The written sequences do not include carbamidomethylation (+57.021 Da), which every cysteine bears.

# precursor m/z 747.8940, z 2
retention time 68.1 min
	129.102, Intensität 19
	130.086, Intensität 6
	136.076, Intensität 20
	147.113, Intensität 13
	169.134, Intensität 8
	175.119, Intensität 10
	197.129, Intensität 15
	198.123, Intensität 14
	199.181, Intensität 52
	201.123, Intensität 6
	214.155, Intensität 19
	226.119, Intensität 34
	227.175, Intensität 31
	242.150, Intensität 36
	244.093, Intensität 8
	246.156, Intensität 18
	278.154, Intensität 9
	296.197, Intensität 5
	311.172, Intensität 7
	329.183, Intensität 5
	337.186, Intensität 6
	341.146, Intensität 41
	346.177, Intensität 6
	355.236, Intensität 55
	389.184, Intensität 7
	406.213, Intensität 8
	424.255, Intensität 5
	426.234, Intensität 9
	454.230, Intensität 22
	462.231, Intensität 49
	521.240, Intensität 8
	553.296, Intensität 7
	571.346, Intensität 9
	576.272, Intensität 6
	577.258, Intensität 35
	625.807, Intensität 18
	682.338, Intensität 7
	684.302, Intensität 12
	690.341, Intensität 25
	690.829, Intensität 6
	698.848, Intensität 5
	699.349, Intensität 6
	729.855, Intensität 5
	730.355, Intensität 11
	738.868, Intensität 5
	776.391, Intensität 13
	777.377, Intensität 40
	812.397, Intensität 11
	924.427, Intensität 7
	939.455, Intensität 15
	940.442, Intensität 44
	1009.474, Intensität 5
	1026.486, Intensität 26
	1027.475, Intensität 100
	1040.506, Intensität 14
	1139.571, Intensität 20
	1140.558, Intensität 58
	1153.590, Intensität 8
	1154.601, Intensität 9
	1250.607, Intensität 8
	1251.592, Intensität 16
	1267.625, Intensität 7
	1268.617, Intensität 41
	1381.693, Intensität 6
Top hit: ILQLSYSLN[+0.9840]SEAR
Posterior probability: 0.99
Calculated mass: 1493.7726 Da; Explained intensity: 62%; Backbone bonds with an ion: 11 of 12; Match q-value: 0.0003; Measured neutral mass: 1493.773 Da
Peak annotations: y1 (175.119); y2 (246.156); y4 (462.231); y5 (577.258); y6 (690.341); y7 (777.377); y7^2 (389.184); y8 (940.442); y9 (1027.475); y10 (1140.558); y11 (1268.617); y12 (1381.693); b2 (227.175); b3 (355.236); y9-H2O (1009.474); y11-H2O (1250.607); y11-NH3 (1251.592); y11-H2O^2 (625.807); y12-H2O^2 (682.338); a2 (199.181); int(LS) (201.123); int(LQ-CO) (214.155); int(LQ) (242.150); int(QLS-H2O) (311.172); int(QLS) (329.183); Y immonium (136.076)

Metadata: In terms of species, the sample is from Dicentrarchus labrax. Recorded for this sample: material: blood serum. Proteolysis: trypsin. Spectra from Orbitrap Exploris 480.